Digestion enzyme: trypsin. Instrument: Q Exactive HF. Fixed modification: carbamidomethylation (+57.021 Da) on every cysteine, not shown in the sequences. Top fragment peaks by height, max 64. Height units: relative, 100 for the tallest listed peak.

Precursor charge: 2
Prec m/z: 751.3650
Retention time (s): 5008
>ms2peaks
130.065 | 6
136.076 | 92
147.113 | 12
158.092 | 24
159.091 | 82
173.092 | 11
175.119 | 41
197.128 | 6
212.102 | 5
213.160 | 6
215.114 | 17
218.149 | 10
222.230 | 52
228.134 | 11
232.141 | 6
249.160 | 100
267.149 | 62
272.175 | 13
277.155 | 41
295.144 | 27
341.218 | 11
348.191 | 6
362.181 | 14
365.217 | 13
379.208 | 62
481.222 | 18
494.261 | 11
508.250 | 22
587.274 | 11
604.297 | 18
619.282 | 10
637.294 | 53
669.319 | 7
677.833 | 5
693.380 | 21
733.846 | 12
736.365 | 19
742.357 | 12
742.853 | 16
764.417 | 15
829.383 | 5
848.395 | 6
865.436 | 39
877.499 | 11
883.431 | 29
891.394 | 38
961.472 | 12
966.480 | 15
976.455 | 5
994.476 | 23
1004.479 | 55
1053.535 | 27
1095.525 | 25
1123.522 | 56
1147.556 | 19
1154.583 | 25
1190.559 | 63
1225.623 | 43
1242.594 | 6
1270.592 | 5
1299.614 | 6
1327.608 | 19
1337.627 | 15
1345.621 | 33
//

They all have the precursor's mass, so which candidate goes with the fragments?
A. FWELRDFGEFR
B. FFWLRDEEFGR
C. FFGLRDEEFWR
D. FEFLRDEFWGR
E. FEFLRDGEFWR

B fits best. Matched b and y ions stand at 5 for A, 14 for B, 8 for C, 7 for D and 7 for E.

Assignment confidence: 0.99
Peaks accounted for: 175.119 (y1), 232.141 (y2), 379.208 (y3), 508.250 (y4), 637.294 (y5), 604.297 (y9^2+), 677.833 (y10^2+), 295.144 (b2), 481.222 (b3), 865.436 (b6), 994.476 (b7), 1123.522 (b8), 1270.592 (b9), 1327.608 (b10), 158.092 (y1-NH3), 215.114 (y2-NH3), 362.181 (y3-NH3), 619.282 (y5-H2O), 891.394 (y7-NH3), 1004.479 (y8-NH3), 1190.559 (y9-NH3), 1337.627 (y10-NH3), 669.319 (y10-NH3^2+), 267.149 (a2), 966.480 (a7), 1095.525 (a8), 1242.594 (a9), 1299.614 (a10), 742.357 (prec-H2O^2+), 742.853 (prec-NH3^2+), 159.091 (imm W)
Apparently also in the isolation window: YLATGLFNQEFAK/2 at m/z 751.39, with 147.113 (y1), 218.149 (y2), 277.155 (b2), 348.191 (b3), 365.217 (y3), 494.261 (y4), 736.365 (y6), 883.431 (y7), 1053.535 (y9), 1154.583 (y10), 1225.623 (y11)